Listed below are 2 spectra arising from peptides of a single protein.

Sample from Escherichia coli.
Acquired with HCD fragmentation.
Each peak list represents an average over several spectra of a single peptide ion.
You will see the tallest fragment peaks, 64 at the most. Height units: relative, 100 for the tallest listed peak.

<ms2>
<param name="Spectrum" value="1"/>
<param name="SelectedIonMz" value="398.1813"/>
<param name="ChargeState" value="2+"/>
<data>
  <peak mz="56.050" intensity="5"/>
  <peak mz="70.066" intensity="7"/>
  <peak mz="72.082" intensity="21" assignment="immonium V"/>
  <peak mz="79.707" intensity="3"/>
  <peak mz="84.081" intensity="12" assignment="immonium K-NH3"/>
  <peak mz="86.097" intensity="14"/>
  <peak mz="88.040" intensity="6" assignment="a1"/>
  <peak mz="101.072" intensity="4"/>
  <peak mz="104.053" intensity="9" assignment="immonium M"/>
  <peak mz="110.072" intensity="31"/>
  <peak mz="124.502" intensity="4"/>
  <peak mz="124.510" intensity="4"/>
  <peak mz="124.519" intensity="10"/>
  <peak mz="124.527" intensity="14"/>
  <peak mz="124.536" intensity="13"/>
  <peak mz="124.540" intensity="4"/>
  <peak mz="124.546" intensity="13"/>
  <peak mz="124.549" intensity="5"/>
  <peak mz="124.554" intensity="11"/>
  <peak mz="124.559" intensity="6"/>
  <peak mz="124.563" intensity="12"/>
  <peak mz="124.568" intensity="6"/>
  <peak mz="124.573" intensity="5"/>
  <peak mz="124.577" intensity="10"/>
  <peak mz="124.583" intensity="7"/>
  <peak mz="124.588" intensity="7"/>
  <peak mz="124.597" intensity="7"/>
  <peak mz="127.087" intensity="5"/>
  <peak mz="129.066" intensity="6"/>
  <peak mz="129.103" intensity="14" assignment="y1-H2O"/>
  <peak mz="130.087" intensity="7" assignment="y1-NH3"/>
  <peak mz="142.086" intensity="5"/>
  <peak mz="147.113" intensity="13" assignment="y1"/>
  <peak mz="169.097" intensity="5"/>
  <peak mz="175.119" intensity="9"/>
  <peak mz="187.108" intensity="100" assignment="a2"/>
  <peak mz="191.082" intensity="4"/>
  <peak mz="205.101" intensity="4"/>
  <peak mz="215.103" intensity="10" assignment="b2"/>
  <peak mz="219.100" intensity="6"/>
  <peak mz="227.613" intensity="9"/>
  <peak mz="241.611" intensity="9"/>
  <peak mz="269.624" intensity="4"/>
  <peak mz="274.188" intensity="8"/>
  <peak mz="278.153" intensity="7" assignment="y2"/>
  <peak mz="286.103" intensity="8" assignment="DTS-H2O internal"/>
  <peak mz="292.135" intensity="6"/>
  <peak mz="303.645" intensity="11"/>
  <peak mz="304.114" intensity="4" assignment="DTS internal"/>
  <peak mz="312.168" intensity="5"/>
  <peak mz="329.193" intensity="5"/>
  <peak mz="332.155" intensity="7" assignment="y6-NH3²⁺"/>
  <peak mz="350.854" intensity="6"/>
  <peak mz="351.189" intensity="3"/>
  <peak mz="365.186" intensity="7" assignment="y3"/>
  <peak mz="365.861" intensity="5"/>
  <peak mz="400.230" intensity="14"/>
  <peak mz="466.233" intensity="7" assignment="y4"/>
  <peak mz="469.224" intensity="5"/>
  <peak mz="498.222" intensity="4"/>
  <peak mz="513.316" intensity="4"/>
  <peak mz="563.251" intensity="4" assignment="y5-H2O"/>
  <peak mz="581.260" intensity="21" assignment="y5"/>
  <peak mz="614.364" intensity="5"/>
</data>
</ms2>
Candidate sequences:
- DVDTSMK	confident

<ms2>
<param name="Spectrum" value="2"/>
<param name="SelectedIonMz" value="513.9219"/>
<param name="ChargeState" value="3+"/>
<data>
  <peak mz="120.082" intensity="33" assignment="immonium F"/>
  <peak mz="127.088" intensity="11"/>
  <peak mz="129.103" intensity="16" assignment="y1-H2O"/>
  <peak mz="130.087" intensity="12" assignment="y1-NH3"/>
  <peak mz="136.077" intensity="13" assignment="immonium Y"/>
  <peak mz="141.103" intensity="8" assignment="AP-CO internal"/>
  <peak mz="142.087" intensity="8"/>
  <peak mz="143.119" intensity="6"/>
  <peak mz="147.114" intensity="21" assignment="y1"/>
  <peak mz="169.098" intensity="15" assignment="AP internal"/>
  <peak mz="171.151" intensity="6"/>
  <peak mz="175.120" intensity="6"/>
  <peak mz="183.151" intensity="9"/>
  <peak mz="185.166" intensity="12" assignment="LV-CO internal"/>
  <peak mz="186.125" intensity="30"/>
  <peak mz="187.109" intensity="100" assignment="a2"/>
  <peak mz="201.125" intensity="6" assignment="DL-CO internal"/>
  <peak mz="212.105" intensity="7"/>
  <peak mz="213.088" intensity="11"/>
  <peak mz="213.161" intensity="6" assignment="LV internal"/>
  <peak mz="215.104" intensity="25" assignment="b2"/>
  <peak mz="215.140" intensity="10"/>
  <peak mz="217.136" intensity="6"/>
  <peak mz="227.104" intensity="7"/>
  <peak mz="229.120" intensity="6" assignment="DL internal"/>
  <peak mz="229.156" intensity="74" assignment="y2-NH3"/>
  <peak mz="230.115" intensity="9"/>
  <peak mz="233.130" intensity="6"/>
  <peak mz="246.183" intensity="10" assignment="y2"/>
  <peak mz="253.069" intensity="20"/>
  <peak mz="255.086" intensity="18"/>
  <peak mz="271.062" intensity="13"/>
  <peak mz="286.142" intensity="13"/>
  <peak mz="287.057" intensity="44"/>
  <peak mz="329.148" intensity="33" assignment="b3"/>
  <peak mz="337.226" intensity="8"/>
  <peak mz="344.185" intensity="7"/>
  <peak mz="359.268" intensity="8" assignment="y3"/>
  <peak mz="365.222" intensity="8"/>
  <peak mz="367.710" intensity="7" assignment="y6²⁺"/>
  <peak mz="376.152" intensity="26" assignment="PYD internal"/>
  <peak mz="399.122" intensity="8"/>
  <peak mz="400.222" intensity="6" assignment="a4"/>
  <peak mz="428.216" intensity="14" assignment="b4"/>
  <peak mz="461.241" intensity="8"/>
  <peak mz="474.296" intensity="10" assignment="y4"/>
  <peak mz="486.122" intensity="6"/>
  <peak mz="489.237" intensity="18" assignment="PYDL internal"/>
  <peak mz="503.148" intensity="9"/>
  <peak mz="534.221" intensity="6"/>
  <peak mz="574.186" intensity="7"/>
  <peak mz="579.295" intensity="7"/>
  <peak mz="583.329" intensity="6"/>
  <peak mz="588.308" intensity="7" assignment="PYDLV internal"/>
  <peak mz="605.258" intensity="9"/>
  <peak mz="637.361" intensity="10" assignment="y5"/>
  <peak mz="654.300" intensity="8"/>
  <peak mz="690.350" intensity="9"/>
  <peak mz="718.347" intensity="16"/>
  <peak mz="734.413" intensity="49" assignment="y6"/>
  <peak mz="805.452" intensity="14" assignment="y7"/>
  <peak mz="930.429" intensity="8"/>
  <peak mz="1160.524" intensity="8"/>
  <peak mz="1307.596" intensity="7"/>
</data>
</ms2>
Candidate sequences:
- DVNVFC(+57.02)APYDLVK	confident

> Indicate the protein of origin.
UDP-N-acetylglucosamine 1-carboxyvinyltransferase (murA, P0A749).

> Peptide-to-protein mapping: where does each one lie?
DVDTSMK (49-55), DVNVFCAPYDLVK (76-88).

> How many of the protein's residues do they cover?
5% coverage, from 20 of 419 residues.